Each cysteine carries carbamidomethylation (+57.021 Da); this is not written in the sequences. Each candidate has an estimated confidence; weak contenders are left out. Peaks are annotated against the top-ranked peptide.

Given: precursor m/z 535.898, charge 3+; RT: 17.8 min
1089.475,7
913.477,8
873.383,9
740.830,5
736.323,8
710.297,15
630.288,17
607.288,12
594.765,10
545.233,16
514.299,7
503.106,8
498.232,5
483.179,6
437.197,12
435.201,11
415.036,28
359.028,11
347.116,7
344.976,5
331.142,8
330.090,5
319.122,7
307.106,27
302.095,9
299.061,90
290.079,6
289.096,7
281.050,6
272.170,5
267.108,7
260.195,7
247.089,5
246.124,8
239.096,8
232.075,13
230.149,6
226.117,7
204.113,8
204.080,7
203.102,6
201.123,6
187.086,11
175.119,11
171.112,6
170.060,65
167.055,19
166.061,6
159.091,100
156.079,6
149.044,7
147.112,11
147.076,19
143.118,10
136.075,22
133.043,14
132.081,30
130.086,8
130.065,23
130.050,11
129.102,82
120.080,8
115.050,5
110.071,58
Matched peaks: 147.076 is y1 +Q, 307.106 is y2 +C, 435.201 is y3 +K, 607.288 is y5 +AT, 736.323 is y6 +E, 873.383 is y7 +H, 437.197 is y7^2+, 1089.475 is y9 +SE, 545.233 is y9^2+, 594.765 is y10^2+ +V, 630.288 is y11^2+ +A, 710.297 is y12^2+ +C, 347.116 is b2 +WC, 130.050 is y1-17, 289.096 is y2-18, 290.079 is y2-17, 319.122 is a2, 331.142 is int. CAV, 483.179 is int. SEHE, 110.071 is Imm-H, 133.043 is Imm-C(cam), 159.091 is Imm-W
Interpretation: WCAVSEHEATKCQ
Confidence: 99%
Mods: only the fixed ones; Formula: C66H100N20O23S2; Intensity explained: 39%; Backbone bonds with an ion: 10 of 12; From protein: Serotransferrin (TF, P02787); Protein positions: 27-39; Neutral mass: 1604.672 Da; Order taken from the database: S5-E6, A9-T10

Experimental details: Species: Homo sapiens. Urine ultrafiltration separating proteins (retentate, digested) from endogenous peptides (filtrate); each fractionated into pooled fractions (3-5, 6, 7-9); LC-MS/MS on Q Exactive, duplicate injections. Conditions of this sample: material: urine; clinical group: healthy; extract: protein fraction (ultrafiltration retentate, digested); fraction: fraction 7-9; method: LC-MS/MS, Q Exactive. Fragmentation by HCD.